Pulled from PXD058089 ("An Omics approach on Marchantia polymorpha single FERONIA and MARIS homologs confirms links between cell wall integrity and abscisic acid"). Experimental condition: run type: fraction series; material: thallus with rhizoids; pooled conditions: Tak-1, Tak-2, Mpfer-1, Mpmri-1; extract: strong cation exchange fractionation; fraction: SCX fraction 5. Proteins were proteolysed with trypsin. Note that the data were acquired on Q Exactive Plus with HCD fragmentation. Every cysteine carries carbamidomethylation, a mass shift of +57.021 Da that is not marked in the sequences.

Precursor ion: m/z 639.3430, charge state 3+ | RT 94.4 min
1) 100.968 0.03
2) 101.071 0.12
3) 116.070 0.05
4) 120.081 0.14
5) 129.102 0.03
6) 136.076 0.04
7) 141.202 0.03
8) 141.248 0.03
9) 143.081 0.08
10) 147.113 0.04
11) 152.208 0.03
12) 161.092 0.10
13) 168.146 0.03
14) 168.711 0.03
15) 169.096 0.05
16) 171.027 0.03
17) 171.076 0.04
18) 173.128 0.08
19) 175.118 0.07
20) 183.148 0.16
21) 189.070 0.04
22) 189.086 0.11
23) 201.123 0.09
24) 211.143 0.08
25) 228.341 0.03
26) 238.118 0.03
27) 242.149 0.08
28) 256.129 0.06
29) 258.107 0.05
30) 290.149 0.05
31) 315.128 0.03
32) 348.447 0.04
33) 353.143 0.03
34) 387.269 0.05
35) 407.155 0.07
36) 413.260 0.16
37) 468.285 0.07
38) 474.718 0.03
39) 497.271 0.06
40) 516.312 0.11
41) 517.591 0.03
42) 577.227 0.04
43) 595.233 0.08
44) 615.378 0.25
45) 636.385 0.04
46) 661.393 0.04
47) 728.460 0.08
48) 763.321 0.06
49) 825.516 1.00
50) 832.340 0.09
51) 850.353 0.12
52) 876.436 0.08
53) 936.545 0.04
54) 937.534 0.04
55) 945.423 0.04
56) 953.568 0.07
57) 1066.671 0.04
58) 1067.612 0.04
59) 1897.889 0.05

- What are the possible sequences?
    STSGFDPASLQPIVEVLR: 99%

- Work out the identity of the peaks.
  101.07 → immonium Q
120.08 → immonium F
161.09 → a2
169.10 → int(PA)
171.08 → b2-H2O
173.13 → int(SL-CO)
175.12 → y1
183.15 → int(PI-CO)
189.09 → b2
201.12 → int(SL)
211.14 → int(PI)
238.12 → int(PAS-H2O)
242.15 → int(LQ)
256.13 → int(PAS)
258.11 → b3-H2O
315.13 → b4-H2O
387.27 → y3
407.16 → int(SGFD)
413.26 → y7 2+
468.29 → y8-H2O 2+
497.27 → int(PASLQ)
516.31 → y4
577.23 → b6-H2O
595.23 → b6
615.38 → y5
661.39 → y12 2+
728.46 → y6
763.32 → b8
825.52 → y7
832.34 → b9-H2O
850.35 → b9
936.55 → y8-NH3
945.42 → b10-H2O
953.57 → y8

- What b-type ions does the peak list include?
  b2, b6, b8 and b9.

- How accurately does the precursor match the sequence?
  A theoretical m/z of 639.3423 puts the error at +1.1 ppm.

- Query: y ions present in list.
  y1, y3, y4, y5, y6, y7, y8 and y12.

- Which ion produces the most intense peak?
  Ion y7 is the peak at m/z 825.516: the last 7 residues (PIVEVLR), charge 1+.